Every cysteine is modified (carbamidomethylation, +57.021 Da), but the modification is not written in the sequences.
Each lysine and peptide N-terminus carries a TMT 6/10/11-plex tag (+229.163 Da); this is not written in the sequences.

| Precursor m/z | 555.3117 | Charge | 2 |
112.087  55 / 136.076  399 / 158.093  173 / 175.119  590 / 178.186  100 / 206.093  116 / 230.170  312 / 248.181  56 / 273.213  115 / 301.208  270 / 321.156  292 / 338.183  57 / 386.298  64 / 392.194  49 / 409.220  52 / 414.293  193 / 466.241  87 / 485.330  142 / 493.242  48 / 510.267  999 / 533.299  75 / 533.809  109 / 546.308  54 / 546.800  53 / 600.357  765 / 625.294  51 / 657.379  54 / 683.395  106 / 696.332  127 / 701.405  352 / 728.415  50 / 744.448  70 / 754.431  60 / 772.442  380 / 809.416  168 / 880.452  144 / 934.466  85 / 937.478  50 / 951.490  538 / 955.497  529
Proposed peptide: AIADTAYR, 0.99
Mods: only the fixed ones
Chemical formula: C46[13C]4H81N12[15N]O15
Theoretical neutral mass: 1108.6080 Da
Intensity explained: 75%
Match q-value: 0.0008
Protein's organism: Homo sapiens
Observed mass: 1108.609 Da
Stretches of unproven order: none
Assignments: 175.12 y1 | 338.18 y2 | 409.22 y3 | 510.27 y4 | 625.29 y5 | 696.33 y6 | 809.42 y7 | 301.21 b1 | 414.29 b2 | 485.33 b3 | 600.36 b4 | 701.41 b5 | 772.44 b6 | 158.09 y1-NH3 | 321.16 y2-NH3 | 392.19 y3-NH3 | 493.24 y4-NH3 | 683.40 b5-H2O | 754.43 b6-H2O | 273.21 a1 | 386.30 a2 | 744.45 a6 | 546.31 prec-H2O++ | 546.80 prec-NH3++ | 112.09 imm(R-NH3) | 136.08 imm(Y) | 230.17 tag ion

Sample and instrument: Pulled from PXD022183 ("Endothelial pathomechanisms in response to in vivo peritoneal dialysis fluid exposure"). This sample is of Homo sapiens origin. Proteins were subjected to digestion with trypsin. Note that the data were acquired on Q Exactive with HCD fragmentation.